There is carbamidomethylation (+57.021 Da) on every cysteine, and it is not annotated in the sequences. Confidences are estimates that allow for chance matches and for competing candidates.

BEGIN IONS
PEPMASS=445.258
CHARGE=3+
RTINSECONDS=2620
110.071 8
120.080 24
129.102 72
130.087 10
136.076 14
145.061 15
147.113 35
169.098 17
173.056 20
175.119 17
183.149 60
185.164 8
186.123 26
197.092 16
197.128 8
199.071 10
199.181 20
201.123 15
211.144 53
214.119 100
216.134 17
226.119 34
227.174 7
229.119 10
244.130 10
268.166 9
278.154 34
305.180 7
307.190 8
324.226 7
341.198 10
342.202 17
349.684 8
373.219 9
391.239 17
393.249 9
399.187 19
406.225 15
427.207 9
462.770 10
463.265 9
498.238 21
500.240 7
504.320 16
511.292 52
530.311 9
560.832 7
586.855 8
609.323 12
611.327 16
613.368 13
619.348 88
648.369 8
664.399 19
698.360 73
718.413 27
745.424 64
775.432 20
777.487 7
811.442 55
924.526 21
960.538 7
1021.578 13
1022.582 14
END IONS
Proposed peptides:
  VNVPLISLAHDR (prob. 0.99)
PTMs: none; Formula: C59H100N18O17; Matched intensity: 36%; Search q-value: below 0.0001; Organism: Homo sapiens; Order not fixed by the main ion series: V1-N2, H10-D11
Marked peaks:
* 110.07 = Imm-H
* 175.12 = y1
* 186.12 = a2
* 197.09 = b2-NH3
* 214.12 = b2
* 324.23 = internal-PLI
* 341.20 = y9+++
* 349.68 = y6++
* 406.23 = y7++
* 427.21 = y3
* 462.77 = y8++
* 498.24 = y4
* 511.29 = y9++
* 560.83 = y10++
* 611.33 = y5
* 698.36 = y6
* 811.44 = y7
* 924.53 = y8
* 1021.58 = y9
* 1022.58 = y9 isotope

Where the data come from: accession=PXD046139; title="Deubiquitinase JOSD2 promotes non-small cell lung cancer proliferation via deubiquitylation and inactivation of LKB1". The analysed material came from Homo sapiens. Sample details: material: cell lysate affinity pull-down. The protease here was trypsin. The spectra come from Q Exactive Plus, and fragmentation was by HCD.